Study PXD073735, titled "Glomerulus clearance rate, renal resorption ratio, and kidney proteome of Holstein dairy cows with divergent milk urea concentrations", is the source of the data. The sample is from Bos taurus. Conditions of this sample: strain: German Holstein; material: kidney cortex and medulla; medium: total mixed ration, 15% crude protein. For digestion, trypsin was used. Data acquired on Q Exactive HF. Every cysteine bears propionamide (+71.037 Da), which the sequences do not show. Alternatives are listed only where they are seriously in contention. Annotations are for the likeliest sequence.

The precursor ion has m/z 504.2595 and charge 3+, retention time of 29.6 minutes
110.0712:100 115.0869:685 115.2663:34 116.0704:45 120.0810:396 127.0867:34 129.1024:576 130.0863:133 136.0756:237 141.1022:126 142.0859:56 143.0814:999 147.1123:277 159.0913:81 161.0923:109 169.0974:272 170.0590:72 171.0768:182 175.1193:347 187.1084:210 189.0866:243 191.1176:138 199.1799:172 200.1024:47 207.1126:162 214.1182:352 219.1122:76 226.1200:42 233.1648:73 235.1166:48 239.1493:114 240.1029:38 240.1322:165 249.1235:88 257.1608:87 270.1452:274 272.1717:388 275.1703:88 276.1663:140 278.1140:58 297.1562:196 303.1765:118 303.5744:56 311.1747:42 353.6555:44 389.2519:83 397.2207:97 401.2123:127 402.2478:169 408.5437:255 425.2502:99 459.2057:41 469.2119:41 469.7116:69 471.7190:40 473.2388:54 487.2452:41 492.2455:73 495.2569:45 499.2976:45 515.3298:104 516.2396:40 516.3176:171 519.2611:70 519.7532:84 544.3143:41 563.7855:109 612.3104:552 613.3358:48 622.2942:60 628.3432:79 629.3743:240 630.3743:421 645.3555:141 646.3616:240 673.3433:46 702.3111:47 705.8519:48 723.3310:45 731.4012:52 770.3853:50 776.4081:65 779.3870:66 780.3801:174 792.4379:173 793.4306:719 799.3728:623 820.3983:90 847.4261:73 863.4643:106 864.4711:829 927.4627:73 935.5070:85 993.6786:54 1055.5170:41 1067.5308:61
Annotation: Imm-W (159.09), a2+ (161.09), b2-H2O+ (171.08), y1+ (175.12), b2+ (189.09), b3-H2O+ (270.15), y2+ (272.17), internal PAQ (297.16), y3+ (401.21), y10+++ (408.54), internal PAQK (425.25), y4+ (516.24), y8-H2O++ (519.26), y8-NH3++ (519.75), y9++ (563.79), y10++ (612.31), y5+ (702.31), y6+ (799.37), y7+ (927.46), y8+ (1055.52)
Match: TSVPAQKPWDEPR
Probability correct: 99%
Alternative assignments: none
Molecular formula: C67H103N19O21 | Precursor mass error: -0.6 ppm | Explained intensity: 26% | Bond coverage: 11 of 12 | Species: Bos taurus | Measured neutral mass: 1509.757 Da | Order not shown by the fragments: T1-S2
Probably mixed in: AAAYNLVQR (2+, m/z 503.28): b2+ (143.08), b3+ (214.12), y2+ (303.18), y3+ (402.25), y4+ (515.33), y5+ (629.37), y6+ (792.44)